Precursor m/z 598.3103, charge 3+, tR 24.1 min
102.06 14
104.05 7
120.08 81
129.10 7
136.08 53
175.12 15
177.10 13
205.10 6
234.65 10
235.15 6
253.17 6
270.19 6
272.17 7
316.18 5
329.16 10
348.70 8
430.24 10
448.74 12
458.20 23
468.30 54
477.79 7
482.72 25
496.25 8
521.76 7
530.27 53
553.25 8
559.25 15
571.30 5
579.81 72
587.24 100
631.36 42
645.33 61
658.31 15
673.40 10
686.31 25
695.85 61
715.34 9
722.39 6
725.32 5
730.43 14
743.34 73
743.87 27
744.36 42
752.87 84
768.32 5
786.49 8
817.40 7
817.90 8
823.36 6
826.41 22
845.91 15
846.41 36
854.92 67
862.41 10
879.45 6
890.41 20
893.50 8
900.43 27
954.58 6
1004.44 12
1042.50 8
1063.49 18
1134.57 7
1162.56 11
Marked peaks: 175.12 y1 +R, 272.17 y2 +P, 468.30 y4 +PV, 234.65 y4++, 631.36 y5 +Y, 316.18 y5++, 730.43 y6 +V, 893.50 y7 +Y, 270.19 b2 +LR, 900.43 b8, 1063.49 b9 +Y, 1162.56 b10 +V, 253.17 b2-NH3, 1134.57 a10, 102.06 Imm-E, 104.05 Imm-M, 136.08 Imm-Y
Possible peptides:
1) LRPGMDTEYVYPVPR | near certain, 99%
Molecular formula: C81H125N21O23S
Mass error: +6.3 ppm
Explained intensity: 21%
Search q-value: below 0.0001
Observed mass: 1791.909 Da
Looks chimeric with: RGDEEVGFNTMVYAEHEVRR [z=4] - 329.16 b3, 458.20 b4, 587.24 b5, 686.31 b6, 743.34 b7, 890.41 b8, 1004.44 b9

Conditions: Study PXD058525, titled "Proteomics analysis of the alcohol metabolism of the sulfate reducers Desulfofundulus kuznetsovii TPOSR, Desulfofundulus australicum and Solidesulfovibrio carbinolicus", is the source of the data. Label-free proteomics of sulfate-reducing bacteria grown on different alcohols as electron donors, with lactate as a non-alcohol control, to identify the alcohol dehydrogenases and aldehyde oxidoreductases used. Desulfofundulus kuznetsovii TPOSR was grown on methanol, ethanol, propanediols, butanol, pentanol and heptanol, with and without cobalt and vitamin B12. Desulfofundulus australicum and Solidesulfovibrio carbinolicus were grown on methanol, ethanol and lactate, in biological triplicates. Sample conditions: material: cells; genotype: wild type; treatment: electron donor: ethanol; dose: 20 mM; medium: sulfate basal medium with cobalt and vitamin B12; time: mid-exponential phase. The protein sample was treated with trypsin for digestion. Peptides were fragmented with HCD and the spectra were recorded on Orbitrap Exploris 480.